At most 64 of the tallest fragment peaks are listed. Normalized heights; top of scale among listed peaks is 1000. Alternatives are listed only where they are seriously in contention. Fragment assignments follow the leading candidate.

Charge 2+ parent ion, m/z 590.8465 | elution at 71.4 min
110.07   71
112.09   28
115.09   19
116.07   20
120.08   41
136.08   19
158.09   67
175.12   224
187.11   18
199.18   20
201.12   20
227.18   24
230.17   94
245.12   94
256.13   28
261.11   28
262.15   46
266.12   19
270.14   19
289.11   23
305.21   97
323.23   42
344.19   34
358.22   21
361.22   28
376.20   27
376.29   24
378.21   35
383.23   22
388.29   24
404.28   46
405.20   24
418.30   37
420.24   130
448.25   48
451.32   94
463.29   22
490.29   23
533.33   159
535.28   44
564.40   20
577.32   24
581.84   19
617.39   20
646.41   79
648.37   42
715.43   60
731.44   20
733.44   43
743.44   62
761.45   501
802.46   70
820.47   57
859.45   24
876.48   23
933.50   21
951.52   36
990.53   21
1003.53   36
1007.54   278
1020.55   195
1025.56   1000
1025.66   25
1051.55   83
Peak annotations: 175.12: y1 +R, 262.15: y2 +S, 361.22: y3 +V, 448.25: y4 +S, 535.28: y5 +S, 648.37: y6 +L, 761.45: y7 +L, 420.24: b1 +[+304.2071]-D, 533.33: b2 +L, 646.41: b3 +L, 733.44: b4 +S, 820.47: b5 +S, 158.09: y1-NH3, 245.12: y2-NH3, 344.19: y3-NH3, 743.44: y7-H2O, 715.43: b4-H2O, 802.46: b5-H2O, 581.84: p-H2O^2, 112.09: imm R-NH3, 305.21: cleaved tag
Candidates:
- [+304.2071]-DLLSSVSR | 0.99
Calculated monoisotopic mass: 1179.6784 Da; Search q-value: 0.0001; Protein: Annexin A7 (Anxa7, Q07076); Protein positions: 365-372; Organism: Mus musculus; Residues the ladder does not order: none

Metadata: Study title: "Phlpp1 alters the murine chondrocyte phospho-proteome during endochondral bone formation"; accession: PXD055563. The sample material stems from Mus musculus. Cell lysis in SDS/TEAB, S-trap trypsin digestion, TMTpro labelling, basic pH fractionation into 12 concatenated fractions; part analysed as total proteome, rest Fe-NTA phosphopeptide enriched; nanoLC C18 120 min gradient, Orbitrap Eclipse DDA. Sample conditions: material: chondrocytes; extract: total protein (unenriched); fraction: 07. Cleaved with trypsin.